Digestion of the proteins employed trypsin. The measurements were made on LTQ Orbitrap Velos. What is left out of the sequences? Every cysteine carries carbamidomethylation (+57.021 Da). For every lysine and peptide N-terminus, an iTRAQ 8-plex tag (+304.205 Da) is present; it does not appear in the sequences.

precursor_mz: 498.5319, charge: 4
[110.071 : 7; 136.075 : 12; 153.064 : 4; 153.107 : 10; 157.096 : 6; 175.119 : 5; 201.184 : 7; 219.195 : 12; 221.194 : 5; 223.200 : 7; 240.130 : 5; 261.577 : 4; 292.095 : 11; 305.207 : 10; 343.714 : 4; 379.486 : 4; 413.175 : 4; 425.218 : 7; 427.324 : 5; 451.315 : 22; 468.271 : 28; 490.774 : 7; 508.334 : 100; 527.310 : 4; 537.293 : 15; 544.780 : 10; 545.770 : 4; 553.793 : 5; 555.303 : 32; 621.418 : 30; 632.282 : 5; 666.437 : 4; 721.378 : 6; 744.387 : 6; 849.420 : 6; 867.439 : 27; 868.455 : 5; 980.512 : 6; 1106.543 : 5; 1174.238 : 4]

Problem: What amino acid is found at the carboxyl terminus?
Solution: Lysine, symbol K.

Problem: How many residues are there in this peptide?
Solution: The peptide is 13 residues long.

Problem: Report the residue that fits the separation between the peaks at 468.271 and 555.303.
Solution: The gap comes to 87.032. The residue that fits is serine (S), residue mass 87.032.

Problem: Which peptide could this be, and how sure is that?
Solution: YSPSQIGSM(+15.99)VLGK, 99%

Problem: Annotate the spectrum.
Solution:
136.075,Imm-Y
292.095,int. GSM(+15.99)
305.207,whole tag
451.315,y1
468.271,b1
508.334,y2
527.310,a2
537.293,b2-H2O
555.303,b2
621.418,y3
721.378,b4-H2O
867.439,b5